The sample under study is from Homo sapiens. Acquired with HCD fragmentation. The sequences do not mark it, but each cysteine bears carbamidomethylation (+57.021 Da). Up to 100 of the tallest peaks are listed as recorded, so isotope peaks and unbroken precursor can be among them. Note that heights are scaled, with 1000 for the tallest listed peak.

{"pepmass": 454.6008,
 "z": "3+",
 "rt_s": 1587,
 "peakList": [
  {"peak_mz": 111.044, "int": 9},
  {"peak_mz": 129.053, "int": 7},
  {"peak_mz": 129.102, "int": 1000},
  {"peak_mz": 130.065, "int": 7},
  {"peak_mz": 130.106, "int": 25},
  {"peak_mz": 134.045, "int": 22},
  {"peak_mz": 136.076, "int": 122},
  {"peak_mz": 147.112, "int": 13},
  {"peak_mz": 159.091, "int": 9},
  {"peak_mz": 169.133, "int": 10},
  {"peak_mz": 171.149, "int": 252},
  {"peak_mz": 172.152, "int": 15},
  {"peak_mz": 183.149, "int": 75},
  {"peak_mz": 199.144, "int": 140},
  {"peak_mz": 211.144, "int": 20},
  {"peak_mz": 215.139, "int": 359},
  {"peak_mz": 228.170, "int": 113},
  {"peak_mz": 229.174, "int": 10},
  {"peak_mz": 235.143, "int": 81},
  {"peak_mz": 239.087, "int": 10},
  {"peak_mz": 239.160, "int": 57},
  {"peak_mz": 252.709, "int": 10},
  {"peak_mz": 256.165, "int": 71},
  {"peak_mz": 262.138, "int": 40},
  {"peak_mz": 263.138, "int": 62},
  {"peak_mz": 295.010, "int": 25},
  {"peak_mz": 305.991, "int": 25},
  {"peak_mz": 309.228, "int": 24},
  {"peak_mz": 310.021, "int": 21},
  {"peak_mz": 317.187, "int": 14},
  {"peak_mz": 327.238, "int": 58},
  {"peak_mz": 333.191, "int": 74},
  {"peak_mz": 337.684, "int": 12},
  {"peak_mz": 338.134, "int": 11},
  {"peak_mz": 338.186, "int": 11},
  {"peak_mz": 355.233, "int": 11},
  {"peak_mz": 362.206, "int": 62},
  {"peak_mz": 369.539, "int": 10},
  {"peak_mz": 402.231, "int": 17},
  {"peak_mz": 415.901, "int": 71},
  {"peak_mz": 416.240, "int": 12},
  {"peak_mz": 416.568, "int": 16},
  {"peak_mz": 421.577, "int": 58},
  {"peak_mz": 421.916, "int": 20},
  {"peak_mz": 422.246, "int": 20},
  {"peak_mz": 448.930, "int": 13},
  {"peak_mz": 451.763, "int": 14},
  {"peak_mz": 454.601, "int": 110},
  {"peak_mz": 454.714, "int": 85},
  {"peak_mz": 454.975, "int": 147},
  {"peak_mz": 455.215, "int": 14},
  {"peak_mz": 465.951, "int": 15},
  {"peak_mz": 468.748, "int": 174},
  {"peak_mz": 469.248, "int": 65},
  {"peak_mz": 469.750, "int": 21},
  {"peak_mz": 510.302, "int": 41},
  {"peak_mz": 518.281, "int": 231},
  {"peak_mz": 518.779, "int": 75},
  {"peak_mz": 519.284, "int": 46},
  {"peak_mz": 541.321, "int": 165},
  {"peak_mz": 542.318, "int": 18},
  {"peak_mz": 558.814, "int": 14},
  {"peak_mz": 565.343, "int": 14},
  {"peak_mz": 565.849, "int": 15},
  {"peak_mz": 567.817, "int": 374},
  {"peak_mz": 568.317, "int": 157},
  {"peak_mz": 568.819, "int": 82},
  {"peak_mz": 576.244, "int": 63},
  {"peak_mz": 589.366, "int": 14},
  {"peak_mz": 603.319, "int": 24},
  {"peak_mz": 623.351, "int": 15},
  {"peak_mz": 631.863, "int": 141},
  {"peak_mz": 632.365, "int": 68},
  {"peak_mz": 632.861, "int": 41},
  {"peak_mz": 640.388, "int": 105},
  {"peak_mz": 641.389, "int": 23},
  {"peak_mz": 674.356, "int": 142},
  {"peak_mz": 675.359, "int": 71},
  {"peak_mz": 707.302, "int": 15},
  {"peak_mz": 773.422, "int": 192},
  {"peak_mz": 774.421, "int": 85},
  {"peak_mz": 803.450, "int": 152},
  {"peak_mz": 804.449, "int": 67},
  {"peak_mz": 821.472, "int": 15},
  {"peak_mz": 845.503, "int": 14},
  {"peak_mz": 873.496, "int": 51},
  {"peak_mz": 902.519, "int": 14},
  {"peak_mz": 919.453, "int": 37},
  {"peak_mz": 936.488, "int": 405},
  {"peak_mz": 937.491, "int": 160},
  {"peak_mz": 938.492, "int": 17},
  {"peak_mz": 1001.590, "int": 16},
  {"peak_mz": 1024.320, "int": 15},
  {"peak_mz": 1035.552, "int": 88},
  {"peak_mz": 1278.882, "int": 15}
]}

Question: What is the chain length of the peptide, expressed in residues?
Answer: Number of residues: 12.

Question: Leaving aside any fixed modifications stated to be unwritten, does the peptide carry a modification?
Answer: No, there is none to report.

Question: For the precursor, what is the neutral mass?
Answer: 1360.781 Da = 3 × (m/z − 1.00728).

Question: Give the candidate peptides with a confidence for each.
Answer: VKVVYVARNAKD
Confidence in the match: almost certain

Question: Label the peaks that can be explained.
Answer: 134.045 y1, 262.138 y2, 603.319 y5, 674.356 y6, 337.684 y6^2, 773.422 y7, 936.488 y8, 468.748 y8^2, 1035.552 y9, 518.281 y9^2, 567.817 y10^2, 631.863 y11^2, 421.577 y11^3, 228.170 b2, 327.238 b3, 589.366 b5, 919.453 y8-NH3, 558.814 y10-H2O^2, 623.351 y11-NH3^2, 211.144 b2-NH3, 309.228 b3-H2O, 542.318 b10-NH3^2, 448.930 precursor-NH3^3, 454.601 precursor^3, 171.149 VV-CO internal, 199.144 VV internal, 235.143 VY-CO internal, 263.138 VY internal, 362.206 VVY internal, 136.076 Y immonium, 172.152 VV-CO internal+i, 229.174 b2+i, 338.186 y6^2+i, 421.916 y11^3+i, 422.246 y11^3+2i, 469.248 y8^2+i, 469.750 y8^2+2i, 518.779 y9^2+i, 519.284 y9^2+2i, 568.317 y10^2+i, 568.819 y10^2+2i, 632.365 y11^2+i, 632.861 y11^2+2i, 675.359 y6+i, 774.421 y7+i, 937.491 y8+i, 938.492 y8+2i